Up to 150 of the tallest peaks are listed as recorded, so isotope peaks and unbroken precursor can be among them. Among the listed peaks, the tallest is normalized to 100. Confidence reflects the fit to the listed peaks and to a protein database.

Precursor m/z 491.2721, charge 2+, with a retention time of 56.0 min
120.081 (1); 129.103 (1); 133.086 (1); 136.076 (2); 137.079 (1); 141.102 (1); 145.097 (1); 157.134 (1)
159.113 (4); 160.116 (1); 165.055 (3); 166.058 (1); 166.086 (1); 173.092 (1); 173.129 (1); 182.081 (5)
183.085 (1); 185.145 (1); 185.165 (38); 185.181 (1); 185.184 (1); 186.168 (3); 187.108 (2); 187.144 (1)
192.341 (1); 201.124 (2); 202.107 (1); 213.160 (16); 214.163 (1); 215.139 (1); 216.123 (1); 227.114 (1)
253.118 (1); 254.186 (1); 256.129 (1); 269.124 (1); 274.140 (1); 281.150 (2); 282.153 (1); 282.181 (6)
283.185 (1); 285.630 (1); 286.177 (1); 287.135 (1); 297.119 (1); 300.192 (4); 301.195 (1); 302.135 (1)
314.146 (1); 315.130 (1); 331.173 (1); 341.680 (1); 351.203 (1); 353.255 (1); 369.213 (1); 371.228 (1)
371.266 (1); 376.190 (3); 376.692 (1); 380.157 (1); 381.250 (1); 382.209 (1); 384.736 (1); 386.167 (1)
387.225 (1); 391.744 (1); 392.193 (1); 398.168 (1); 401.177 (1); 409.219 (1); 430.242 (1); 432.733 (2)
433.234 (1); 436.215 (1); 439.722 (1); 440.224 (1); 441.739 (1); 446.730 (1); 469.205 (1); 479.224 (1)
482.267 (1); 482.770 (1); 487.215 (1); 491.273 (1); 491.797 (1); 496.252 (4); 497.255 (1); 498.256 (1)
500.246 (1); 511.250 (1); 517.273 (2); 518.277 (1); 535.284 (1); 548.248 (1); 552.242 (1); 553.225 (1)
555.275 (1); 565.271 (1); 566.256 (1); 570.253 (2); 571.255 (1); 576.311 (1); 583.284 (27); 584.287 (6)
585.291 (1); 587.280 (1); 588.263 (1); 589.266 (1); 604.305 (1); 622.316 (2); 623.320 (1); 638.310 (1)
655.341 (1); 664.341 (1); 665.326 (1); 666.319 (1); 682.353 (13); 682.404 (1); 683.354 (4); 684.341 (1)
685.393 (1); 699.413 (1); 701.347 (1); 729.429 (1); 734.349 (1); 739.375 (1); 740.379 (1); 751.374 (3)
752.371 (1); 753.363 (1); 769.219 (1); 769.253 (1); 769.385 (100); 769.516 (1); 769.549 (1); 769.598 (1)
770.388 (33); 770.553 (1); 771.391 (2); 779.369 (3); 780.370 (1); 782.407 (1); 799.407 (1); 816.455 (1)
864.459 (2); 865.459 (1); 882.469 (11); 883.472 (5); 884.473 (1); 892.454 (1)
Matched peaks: 166.086: y1 +F | 253.118: y2 +S | 409.219: y3 +R | 496.252: y4 +S | 583.284: y5 +S | 682.353: y6 +V | 341.680: y6 2+ | 769.385: y7 +S | 882.469: y8 +L | 441.739: y8 2+ | 213.160: b2 +VL | 300.192: b3 +S | 729.429: b7 | 816.455: b8 +S | 392.193: y3-NH3 | 479.224: y4-NH3 | 565.271: y5-H2O | 566.256: y5-NH3 | 664.341: y6-H2O | 665.326: y6-NH3 | 751.374: y7-H2O | 376.190: y7-H2O 2+ | 864.459: y8-H2O | 432.733: y8-H2O 2+ | 282.181: b3-H2O | 381.250: b4-H2O | 185.165: a2 | 482.267: precursor-H2O 2+ | 491.273: precursor 2+ | 159.113: internal SV-CO | 173.129: internal LS-CO | 187.108: internal SV | 201.124: internal LS | 256.129: internal SVS-H2O | 274.140: internal SVS | 331.173: internal SSR | 387.225: internal LSVS | 430.242: internal VSSR | 120.081: Imm-F | 160.116: internal SV-CO 13C | 186.168: a2 13C | 214.163: b2 13C | 283.185: b3-H2O 13C | 301.195: b3 13C | 376.692: y7-H2O 2+ 13C | 433.234: y8-H2O 2+ 13C | 482.770: precursor-H2O 2+ 13C | 497.255: y4 13C | 498.256: y4 13C2 | 584.287: y5 13C | 585.291: y5 13C2 | 683.354: y6 13C | 752.371: y7-H2O 13C | 865.459: y8-H2O 13C | 883.472: y8 13C | 884.473: y8 13C2
Assignment: VLSVSSRSF, probability 99%
PTMs: none; Theoretical neutral mass: 980.5291 Da; From protein: Serum amyloid A-2 protein (SAA2, P0DJI9); Location: 13-21; Species: Homo sapiens; Order taken from the database: none

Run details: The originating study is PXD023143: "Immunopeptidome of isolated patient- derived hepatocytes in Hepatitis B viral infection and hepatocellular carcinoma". Species of origin: Homo sapiens. Measurement was carried out with no protease digestion. Which instrument and fragmentation? Orbitrap Fusion Lumos and HCD.